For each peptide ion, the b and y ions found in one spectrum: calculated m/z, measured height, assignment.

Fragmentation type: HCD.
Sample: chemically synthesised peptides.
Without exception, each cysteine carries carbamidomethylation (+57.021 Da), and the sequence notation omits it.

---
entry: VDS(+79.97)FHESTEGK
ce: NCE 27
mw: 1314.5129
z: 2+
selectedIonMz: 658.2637
peakList:
  147.1128: 20  # y1
  204.1343: 100  # y2
  215.1026: 13  # b2
  333.1768: 14  # y3
  382.1010: 16  # b3
  394.1827: 16  # y7++
  434.2245: 15  # y4
  467.7169: 27  # y8++
  521.2566: 42  # y5
  551.2161: 52  # y9++
  608.7296: 43  # y10++
  650.2991: 58  # y6
  666.2283: 14  # b5
  787.3581: 77  # y7
  795.2709: 14  # b6
  934.4265: 32  # y8
  1101.4248: 8  # y9
  1112.3932: 21  # b9
  1169.4147: 7  # b10
  1216.4518: 5  # y10

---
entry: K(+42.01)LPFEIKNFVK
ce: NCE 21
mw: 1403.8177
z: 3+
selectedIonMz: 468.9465
peakList:
  147.1128: 2  # y1
  284.1969: 13  # b2
  374.7394: 8  # y6++
  507.2926: 1  # y4
  512.7949: 2  # y8++
  561.3213: 100  # y9++
  617.8633: 6  # y10++
  635.3875: 2  # y5
  657.3607: 3  # b5
  877.5142: 1  # y7

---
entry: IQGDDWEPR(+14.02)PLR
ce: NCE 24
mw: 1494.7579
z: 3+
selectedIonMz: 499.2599
peakList:
  242.1499: 11  # b2
  326.7163: 6  # y5++
  391.2376: 1  # y6++
  484.2773: 7  # y7++
  541.7907: 5  # y8++
  599.3042: 3  # y9++
  627.8149: 100  # y10++
  691.8442: 27  # y11++